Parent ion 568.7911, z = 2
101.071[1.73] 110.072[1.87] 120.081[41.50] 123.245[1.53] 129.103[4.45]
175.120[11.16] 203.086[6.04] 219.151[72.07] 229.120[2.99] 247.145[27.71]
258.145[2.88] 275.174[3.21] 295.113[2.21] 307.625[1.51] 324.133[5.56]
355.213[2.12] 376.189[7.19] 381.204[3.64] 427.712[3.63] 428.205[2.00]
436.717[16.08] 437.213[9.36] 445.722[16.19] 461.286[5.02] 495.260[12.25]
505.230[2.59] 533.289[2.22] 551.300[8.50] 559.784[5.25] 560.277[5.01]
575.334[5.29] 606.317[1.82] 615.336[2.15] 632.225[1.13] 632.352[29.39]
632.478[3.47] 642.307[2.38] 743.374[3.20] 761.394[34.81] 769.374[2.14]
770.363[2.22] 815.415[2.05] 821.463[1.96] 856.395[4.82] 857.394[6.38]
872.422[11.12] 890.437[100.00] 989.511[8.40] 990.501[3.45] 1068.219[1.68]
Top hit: FVEEGNGTKR
Confidence: confident, 99%
Could also be: none found
Modified residues: none
Calculated mass: 1135.5622 Da
Matched intensity: 83%
Bonds covered: 7 of 9
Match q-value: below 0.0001
Protein: Tungsten ABC transporter substrate-binding protein (C3Y92_14795, A0A4P6HMH1)
Order taken from the database: G7-K9
Fragment ions:
175.120 → y1+
461.286 → y4+
575.334 → y5+
632.352 → y6+
761.394 → y7+
381.204 → y7++
890.437 → y8+
445.722 → y8++
989.511 → y9+
495.260 → y9++
247.145 → b2+
376.189 → b3+
505.230 → b4+
872.422 → y8-H2O+
436.717 → y8-H2O++
437.213 → y8-NH3++
219.151 → a2+
559.784 → precursor-H2O++
560.277 → precursor-NH3++
229.120 → int(VE)
120.081 → imm. F

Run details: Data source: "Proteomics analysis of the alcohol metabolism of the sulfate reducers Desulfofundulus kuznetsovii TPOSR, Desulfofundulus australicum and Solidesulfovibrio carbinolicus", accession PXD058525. Proteins were digested with trypsin. The instrument was Orbitrap Exploris 480, and the fragmentation method was HCD.